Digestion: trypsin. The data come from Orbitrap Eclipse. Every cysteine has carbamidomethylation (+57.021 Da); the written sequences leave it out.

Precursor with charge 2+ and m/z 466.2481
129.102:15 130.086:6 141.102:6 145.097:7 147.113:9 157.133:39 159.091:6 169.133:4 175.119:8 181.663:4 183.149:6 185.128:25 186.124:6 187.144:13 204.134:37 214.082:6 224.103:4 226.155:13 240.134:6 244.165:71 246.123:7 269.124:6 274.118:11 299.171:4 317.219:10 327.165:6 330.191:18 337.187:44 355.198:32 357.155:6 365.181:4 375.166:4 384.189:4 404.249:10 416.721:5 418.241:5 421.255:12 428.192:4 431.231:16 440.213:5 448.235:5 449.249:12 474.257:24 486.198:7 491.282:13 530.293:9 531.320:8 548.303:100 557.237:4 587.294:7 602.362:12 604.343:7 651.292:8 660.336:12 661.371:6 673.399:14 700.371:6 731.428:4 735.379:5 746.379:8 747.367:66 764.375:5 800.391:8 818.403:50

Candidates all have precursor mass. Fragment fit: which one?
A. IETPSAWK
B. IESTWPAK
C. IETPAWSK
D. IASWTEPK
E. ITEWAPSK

Answer: D

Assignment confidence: almost certain, 99%
Fragment matches:
ion	m/z
y1-H2O+	129.10
y1-NH3+	130.09
y1+	147.11
a2+	157.13
immonium W	159.09
b2+	185.13
y2-H2O+	226.16
y2+	244.17
y3-H2O+	355.20
internal SWT-H2O	357.16
y6-H2O++	365.18
internal SWT	375.17
y4+	474.26
y5+	660.34
y6+	747.37
y7-H2O+	800.39
y7+	818.40